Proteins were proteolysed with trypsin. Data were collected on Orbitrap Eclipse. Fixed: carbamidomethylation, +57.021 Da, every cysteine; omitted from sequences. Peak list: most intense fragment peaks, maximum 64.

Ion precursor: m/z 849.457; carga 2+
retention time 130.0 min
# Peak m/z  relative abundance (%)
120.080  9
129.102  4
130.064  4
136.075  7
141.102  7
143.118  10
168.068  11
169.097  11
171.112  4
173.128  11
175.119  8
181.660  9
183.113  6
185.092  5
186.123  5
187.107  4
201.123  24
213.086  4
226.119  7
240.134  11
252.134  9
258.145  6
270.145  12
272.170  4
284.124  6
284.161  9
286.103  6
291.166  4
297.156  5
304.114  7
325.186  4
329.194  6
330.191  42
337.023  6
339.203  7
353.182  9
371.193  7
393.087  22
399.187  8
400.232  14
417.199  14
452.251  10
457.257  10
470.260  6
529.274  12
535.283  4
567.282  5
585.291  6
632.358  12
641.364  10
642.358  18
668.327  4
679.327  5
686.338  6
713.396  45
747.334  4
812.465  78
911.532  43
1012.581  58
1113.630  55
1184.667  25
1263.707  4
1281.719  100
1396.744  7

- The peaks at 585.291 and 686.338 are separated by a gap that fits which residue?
  The residue mass of threonine (T) is 101.048, which matches the gap of 101.047.

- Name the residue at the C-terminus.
  R, that is, arginine.

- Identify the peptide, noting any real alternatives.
  1) LSTDPATTVVALEAGPR (99%)

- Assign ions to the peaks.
  1281.719: y13, 812.465: y8, 1012.581: y10, 1113.630: y11, 713.396: y7, 911.532: y9, 1184.667: y12, 201.123: b2, 642.358: y6, 400.232: y4, 417.199: b4, 270.145: internal-PAT, 632.358: y13-H2O++, 529.274: y5, 169.097: internal-PA, 173.128: a2, 143.118: internal-VA-CO, 641.364: y13++, 252.134: internal-PAT-H2O, 284.161: b3-H2O, 399.187: b4-H2O, 175.119: y1, 141.102: internal-PA-CO, 226.119: internal-AGP, 304.114: internal-STD, 371.193: internal-PATT, 1396.744: y14, 470.260: internal-PATTV, 329.194: y3, 686.338: b7, 585.291: b6, 284.124: internal-DPA, 183.113: b2-H2O, 286.103: internal-STD-H2O, 567.282: b6-H2O, 185.092: internal-DP-CO, 213.086: internal-DP, 668.327: b7-H2O, 171.112: internal-VA, 1263.707: y13-H2O, 272.170: y2

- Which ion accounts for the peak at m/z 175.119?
  mz=175.119; ion=y1; description=the last residue (R), charge 1+